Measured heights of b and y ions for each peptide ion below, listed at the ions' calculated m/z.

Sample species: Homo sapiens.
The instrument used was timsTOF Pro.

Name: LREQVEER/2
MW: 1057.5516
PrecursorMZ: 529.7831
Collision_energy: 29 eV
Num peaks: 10
304.162 697 y2
399.235 825 b3
433.204 465 y3
527.294 999 b4
532.273 918 y4
626.362 883 b5
660.331 709 y5
755.405 732 b6
789.374 349 y6
884.447 337 b7

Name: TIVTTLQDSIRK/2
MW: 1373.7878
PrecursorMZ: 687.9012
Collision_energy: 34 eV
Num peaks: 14
215.139 647 b2
314.207 552 b3
415.255 419 b4
416.298 380 y3
503.330 447 y4
516.303 409 b5
618.357 847 y5
629.387 380 b6
746.416 799 y6
859.500 999 y7
959.504 219 b9
960.547 942 y8
1061.595 780 y9
1160.663 742 y10

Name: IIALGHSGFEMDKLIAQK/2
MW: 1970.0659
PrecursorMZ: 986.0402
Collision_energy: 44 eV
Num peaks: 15
346.208 161 y3
459.293 178 y4
572.377 392 y5
605.377 428 b6
692.409 999 b7
700.472 910 y6
749.430 482 b8
1025.542 375 b10
1075.582 714 y9
1279.672 428 y11
1366.703 696 y12
1399.704 214 b13
1503.762 518 y13
1512.788 482 b14
1696.909 375 b16

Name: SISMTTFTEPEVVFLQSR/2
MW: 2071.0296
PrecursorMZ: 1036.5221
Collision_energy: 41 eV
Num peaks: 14
262.151 460 y2
390.210 211 y3
503.294 156 y4
520.244 258 b5
650.362 421 y5
749.430 180 y6
768.360 70 b7
1074.594 999 y9
1203.637 695 y10
1304.684 414 y11
1323.614 304 b12
1422.682 500 b13
1451.753 156 y12
1653.848 148 y14

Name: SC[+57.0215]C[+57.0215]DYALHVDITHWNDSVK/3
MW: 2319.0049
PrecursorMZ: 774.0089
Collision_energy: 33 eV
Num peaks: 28
248.070 612 b2
333.213 171 y3
443.214 846 y7++
523.128 234 b4
550.280 675 y9++
562.283 387 y5
607.794 279 y10++
657.328 81 y11++
718.303 324 b12++
725.857 540 y12++
748.362 495 y6
757.228 801 b6
782.399 288 y13++
817.918 306 y14++
870.312 81 b7
885.421 333 y7
899.450 999 y15++
936.893 612 b15++
956.963 243 y16++
986.469 270 y8
994.407 378 b16++
1007.371 360 b8
1036.978 414 y17++
1099.553 243 y9
1214.580 225 y10
1221.466 207 b10
1313.648 81 y11
1334.550 81 b11

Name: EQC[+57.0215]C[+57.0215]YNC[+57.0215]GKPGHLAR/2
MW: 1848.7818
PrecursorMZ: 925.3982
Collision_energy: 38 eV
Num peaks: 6
650.373 563 y6
995.520 490 y9
1015.307 490 b7
1072.328 999 b8
1109.563 200 y10
1200.423 672 b9